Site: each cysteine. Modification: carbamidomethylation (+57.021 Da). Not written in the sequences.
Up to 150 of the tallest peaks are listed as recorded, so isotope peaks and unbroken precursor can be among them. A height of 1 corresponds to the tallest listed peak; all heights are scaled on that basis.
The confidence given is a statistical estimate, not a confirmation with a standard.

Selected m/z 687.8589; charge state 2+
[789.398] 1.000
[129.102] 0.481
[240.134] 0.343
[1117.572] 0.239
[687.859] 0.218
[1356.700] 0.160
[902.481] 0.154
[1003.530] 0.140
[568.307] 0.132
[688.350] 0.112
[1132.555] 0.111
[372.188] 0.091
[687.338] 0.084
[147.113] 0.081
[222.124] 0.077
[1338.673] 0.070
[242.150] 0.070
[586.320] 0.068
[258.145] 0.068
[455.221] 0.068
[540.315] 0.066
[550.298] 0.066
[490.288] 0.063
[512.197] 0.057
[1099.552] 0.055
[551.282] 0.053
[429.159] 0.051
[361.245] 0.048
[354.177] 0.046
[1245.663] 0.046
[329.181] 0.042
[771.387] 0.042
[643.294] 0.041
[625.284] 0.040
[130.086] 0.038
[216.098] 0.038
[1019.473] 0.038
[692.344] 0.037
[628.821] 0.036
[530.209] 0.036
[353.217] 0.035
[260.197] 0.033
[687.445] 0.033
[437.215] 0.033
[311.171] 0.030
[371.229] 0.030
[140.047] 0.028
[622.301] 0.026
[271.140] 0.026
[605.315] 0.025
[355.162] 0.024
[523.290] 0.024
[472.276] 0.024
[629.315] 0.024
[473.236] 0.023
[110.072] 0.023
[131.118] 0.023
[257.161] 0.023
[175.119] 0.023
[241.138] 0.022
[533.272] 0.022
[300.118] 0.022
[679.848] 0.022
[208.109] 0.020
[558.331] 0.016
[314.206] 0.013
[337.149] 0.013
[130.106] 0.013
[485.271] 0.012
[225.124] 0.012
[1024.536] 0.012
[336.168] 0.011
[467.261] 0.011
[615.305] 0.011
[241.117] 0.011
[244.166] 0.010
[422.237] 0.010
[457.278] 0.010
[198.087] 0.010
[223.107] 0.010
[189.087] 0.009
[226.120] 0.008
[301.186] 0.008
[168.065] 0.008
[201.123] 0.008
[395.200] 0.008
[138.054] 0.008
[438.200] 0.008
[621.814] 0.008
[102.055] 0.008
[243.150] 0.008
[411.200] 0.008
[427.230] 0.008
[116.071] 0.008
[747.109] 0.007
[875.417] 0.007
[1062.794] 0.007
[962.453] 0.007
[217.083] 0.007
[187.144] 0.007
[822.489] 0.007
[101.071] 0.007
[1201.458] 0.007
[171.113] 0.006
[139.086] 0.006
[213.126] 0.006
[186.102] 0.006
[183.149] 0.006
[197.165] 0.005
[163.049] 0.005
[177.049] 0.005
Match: EKNTLPSDETIK
ID confidence: secure, 99%
Calculated monoisotopic mass: 1373.7038 Da; Mass error: -0.4 ppm; Matched intensity: 69%; Backbone bonds with an ion: 11 of 11; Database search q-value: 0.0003; Protein match: Thypedin (NEMVEDRAFT_v1g238389, A7RHW3); Taxon: Nematostella vectensis; Measured neutral mass: 1373.703 Da; Stretches of unproven order: none
Labelled peaks:
- a1, 102.055
- y1-H2O, 129.102
- y1-NH3, 130.086
- y1-H2O isotope, 130.106
- y1, 147.113
- internal NT-H2O, 198.087
- internal NT, 216.098
- b2-H2O, 240.134
- b2-NH3, 241.117
- b2-H2O isotope, 241.138
- b2, 258.145
- y2, 260.197
- internal PSD, 300.118
- internal NTL-H2O, 311.171
- internal NTL, 329.181
- b3-H2O, 354.177
- b3-NH3, 355.162
- y3, 361.245
- b3, 372.188
- y7++, 395.200
- internal PSDE, 429.159
- b4-H2O, 455.221
- internal KNTL, 457.278
- y4-H2O, 472.276
- b4, 473.236
- y4, 490.288
- internal PSDET, 530.209
- b5-H2O, 568.307
- b5, 586.320
- y5, 605.315
- internal PSDETI, 643.294
- p++, 687.859
- y6, 692.344
- y7-H2O, 771.387
- y7, 789.398
- y8, 902.481
- y9, 1003.530
- y10-H2O, 1099.552
- y10, 1117.572
- y11, 1245.663

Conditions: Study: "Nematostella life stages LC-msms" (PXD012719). Organism of origin: Nematostella vectensis. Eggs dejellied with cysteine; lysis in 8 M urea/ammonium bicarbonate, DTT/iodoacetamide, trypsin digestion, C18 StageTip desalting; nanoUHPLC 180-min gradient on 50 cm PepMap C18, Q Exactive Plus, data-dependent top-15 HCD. Protein digestion was performed with trypsin. Multiply charged fragments may be listed at their singly charged m/z, since the data were charge-deconvoluted.